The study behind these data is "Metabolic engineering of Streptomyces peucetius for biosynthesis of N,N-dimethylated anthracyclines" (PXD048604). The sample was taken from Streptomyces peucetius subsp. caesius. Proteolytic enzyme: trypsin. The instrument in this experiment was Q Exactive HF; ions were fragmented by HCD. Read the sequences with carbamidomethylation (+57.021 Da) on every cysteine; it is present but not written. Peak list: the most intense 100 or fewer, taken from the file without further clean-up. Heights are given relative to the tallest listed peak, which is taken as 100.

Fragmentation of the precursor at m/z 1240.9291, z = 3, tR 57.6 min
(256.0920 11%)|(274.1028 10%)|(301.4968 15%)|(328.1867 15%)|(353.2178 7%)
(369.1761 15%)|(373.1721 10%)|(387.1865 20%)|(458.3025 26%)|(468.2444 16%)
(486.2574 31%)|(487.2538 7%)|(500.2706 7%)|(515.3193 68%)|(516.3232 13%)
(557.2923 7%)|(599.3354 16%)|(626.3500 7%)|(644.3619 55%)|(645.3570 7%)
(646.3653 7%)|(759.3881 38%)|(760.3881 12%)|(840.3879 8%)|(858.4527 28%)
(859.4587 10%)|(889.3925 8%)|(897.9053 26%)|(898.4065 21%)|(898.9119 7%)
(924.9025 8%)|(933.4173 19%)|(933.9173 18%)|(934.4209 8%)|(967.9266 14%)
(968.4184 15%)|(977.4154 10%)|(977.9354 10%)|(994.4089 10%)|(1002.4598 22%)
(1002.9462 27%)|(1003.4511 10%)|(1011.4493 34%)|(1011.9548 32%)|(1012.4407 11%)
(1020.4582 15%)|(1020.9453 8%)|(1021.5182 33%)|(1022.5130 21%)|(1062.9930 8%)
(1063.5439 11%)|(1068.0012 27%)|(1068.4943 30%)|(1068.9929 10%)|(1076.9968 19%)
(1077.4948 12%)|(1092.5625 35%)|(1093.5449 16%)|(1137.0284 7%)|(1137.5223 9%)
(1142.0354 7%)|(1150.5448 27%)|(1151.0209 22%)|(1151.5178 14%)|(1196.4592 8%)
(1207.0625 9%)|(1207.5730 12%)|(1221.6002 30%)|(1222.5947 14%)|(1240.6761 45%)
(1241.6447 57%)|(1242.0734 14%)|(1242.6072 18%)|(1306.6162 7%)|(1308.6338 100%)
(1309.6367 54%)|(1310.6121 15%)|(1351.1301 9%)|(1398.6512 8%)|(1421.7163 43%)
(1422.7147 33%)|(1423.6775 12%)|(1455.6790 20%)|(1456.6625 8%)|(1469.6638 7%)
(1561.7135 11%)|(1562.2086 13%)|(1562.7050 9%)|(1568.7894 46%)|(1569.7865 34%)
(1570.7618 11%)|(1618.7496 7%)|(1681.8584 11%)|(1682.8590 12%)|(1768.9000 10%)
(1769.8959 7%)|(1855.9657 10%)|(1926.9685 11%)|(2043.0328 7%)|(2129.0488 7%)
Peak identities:
- internal-DSA-18, 256.0920
- internal-DSA, 274.1028
- b3, 328.1867
- internal-LDSA, 387.1865
- y4, 458.3025
- b5-18, 468.2444
- b5, 486.2574
- y5, 515.3193
- y5 iso1, 516.3232
- b6, 599.3354
- y6-18, 626.3500
- y6, 644.3619
- y7, 759.3881
- y7 iso1, 760.3881
- b16^2+, 840.3879
- y8, 858.4527
- y8 iso1, 859.4587
- b17-17^2+, 889.3925
- b17^2+, 897.9053
- b17^2+ iso1, 898.4065
- b17^2+ iso2, 898.9119
- b18-17^2+, 924.9025
- b18^2+, 933.4173
- b18^2+ iso1, 933.9173
- b18^2+ iso2, 934.4209
- b19-18^2+, 967.9266
- b20-18^2+, 1011.4493
- b20-18^2+ iso1, 1011.9548
- b20^2+, 1020.4582
- y9, 1021.5182
- y9 iso1, 1022.5130
- b11, 1063.5439
- b21-18^2+, 1068.0012
- b21-18^2+ iso1, 1068.4943
- b21-18^2+ iso2, 1068.9929
- b21^2+, 1076.9968
- b21^2+ iso1, 1077.4948
- y10, 1092.5625
- b22-17^2+, 1142.0354
- b22^2+, 1150.5448
- b23^2+, 1207.0625
- b23^2+ iso1, 1207.5730
- y11, 1221.6002
- y11 iso1, 1222.5947
- b25-17^2+, 1306.6162
- y12, 1308.6338
- y12 iso1, 1309.6367
- y13, 1421.7163
- y13 iso1, 1422.7147
- b14, 1455.6790
- y29^2+, 1561.7135
- y29^2+ iso1, 1562.2086
- y29^2+ iso2, 1562.7050
- y14, 1568.7894
- y14 iso1, 1569.7865
- y15, 1681.8584
- y15 iso1, 1682.8590
- y16, 1768.9000
- y16 iso1, 1769.8959
- y17, 1855.9657
- y18, 1926.9685
- y20, 2129.0488
Best match: VLDSAIANAAHNYDHSDASSLFISEAYVDEGPTLK
Chance of being right: 99%
PTMs: none
Calculated mass: 3719.7591 Da
Matched intensity: 72%
Protein match: Large ribosomal subunit protein uL22 (rplV, A0ABY6IHZ5)
Residues: 50-84
Taxon: Streptomyces peucetius
Order taken from the database: V1-D3, S4-A5, A7-H11, N12-D14, P32-K35